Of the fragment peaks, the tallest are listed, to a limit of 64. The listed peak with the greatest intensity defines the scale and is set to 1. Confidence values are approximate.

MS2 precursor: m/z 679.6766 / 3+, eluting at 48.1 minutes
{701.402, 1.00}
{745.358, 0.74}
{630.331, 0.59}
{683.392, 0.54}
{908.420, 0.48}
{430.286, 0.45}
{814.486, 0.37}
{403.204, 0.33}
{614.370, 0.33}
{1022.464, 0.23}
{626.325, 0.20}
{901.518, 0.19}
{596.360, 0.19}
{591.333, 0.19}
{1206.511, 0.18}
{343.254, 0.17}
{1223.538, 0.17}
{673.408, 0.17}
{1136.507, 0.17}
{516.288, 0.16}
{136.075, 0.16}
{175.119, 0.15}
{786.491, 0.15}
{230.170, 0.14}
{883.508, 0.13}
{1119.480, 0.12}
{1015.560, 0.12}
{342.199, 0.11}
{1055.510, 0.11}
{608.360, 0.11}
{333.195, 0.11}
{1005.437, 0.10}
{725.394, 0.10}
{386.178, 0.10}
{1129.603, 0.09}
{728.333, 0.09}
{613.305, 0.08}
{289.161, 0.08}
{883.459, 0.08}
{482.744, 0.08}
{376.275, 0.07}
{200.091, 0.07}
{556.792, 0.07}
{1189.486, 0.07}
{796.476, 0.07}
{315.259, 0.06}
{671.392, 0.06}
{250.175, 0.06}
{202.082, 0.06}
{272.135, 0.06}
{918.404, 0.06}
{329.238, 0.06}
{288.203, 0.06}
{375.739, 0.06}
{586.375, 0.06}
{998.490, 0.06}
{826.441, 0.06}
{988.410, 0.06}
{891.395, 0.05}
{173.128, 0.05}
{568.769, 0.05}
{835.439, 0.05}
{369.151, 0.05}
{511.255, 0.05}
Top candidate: [+229.1629]-ISPSSLSNNYN[+0.9840]NINNR, 0.98
Elemental formula: C82[13C]4H138N25[15N]O31 | Calculated monoisotopic mass: 2036.0126 Da | Precursor mass error: -2.3 ppm | Matched intensity: 79% | Backbone bonds with an ion: 14 of 15 | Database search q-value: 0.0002 | Order not fixed by the main ion series: P3-S4
Explained peaks:
136.075 immonium Y
175.119 y1
202.082 internal-SN
230.170 whole tag
272.135 y2-NH3
289.161 y2
315.259 a1
343.254 b1
386.178 y3-NH3
403.204 y3
430.286 b2
516.288 y4
586.375 a4
596.360 b4-H2O
613.305 y5-NH3
614.370 b4
630.331 y5
673.408 a5
683.392 b5-H2O
701.402 b5
728.333 y6-NH3
745.358 y6
786.491 a6
796.476 b6-H2O
814.486 b6
883.508 b7-H2O
891.395 y7-NH3
901.518 b7
908.420 y7
1005.437 y8-NH3
1015.560 b8
1022.464 y8
1119.480 y9-NH3
1129.603 b9
1136.507 y9
1206.511 y10-NH3
1223.538 y10

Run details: The material is from Mus musculus. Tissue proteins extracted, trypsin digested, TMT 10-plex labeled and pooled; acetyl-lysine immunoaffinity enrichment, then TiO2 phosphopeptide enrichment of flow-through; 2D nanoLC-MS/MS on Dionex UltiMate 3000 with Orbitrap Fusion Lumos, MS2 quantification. The sample: strain: C57BL/6J; material: quadriceps muscle; extract: TiO2 phosphopeptide enrichment (acetyl-lysine flow-through); sex: female; mixed groups: young, aged, aged + Corylin, pooled reference. Proteins were cut into peptides with trypsin. Recorded on Orbitrap Fusion Lumos.